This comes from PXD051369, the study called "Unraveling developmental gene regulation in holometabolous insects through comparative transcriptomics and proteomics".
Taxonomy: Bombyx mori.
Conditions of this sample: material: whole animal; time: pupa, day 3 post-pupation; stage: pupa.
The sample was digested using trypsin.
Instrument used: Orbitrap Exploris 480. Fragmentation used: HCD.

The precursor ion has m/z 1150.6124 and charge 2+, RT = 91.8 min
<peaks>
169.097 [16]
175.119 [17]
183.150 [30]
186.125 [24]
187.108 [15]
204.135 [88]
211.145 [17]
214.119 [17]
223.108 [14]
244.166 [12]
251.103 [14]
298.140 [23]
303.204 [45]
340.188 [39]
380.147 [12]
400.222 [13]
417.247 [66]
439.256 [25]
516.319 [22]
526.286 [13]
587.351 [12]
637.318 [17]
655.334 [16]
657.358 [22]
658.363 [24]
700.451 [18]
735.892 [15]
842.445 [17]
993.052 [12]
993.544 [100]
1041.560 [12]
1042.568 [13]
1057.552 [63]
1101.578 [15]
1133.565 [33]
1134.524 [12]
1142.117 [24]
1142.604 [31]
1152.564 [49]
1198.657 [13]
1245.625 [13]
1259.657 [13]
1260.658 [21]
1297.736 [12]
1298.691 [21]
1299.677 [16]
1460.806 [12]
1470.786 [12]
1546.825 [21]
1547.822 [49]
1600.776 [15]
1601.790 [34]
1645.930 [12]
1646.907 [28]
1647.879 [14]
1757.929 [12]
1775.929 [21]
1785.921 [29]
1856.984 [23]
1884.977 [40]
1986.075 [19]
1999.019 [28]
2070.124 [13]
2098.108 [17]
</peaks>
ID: VSEPIEVSYVRPEDLAVNVGK
Probability: 99%
Close rivals: none
Precursor error: +1.9 ppm
Intensity explained: 40%
Backbone bonds with an ion: 12 of 20
Protein: Cytosol aminopeptidase domain-containing protein (101742623, A0A8R1WH99)
Protein positions: 420-440
Protein's organism: Bombyx mori
Neutral mass: 2299.210 Da
Annotated peaks:
<peaks>
169.097 [16] (b2-H2O+)
175.119 [17] (?)
183.150 [30] (?)
186.125 [24] (y2-H2O+)
187.108 [15] (b2+)
204.135 [88] (y2+)
211.145 [17] (?)
214.119 [17] (?)
223.108 [14] (?)
244.166 [12] (?)
251.103 [14] (?)
298.140 [23] (b3-H2O+)
303.204 [45] (y3+)
340.188 [39] (internal-EPI)
380.147 [12] (?)
400.222 [13] (y4-NH3+)
417.247 [66] (y4+)
439.256 [25] (internal-PIEV)
516.319 [22] (y5+)
526.286 [13] (b5+)
587.351 [12] (y6+)
637.318 [17] (b6-H2O+)
655.334 [16] (b6+)
657.358 [22] (?)
658.363 [24] (?)
700.451 [18] (?)
735.892 [15] (?)
842.445 [17] (?)
993.052 [12] (y18++)
993.544 [100] (?)
1041.560 [12] (y10+)
1042.568 [13] (y10+ iso1)
1057.552 [63] (y19++)
1101.578 [15] (?)
1133.565 [33] (?)
1134.524 [12] (?)
1142.117 [24] (precursor-NH3++)
1142.604 [31] (?)
1152.564 [49] (?)
1198.657 [13] (?)
1245.625 [13] (?)
1259.657 [13] (b11+)
1260.658 [21] (?)
1297.736 [12] (?)
1298.691 [21] (?)
1299.677 [16] (?)
1460.806 [12] (?)
1470.786 [12] (?)
1546.825 [21] (y14+)
1547.822 [49] (?)
1600.776 [15] (b14+)
1601.790 [34] (?)
1645.930 [12] (?)
1646.907 [28] (?)
1647.879 [14] (?)
1757.929 [12] (y16-NH3+)
1775.929 [21] (?)
1785.921 [29] (?)
1856.984 [23] (?)
1884.977 [40] (?)
1986.075 [19] (?)
1999.019 [28] (?)
2070.124 [13] (?)
2098.108 [17] (?)
</peaks>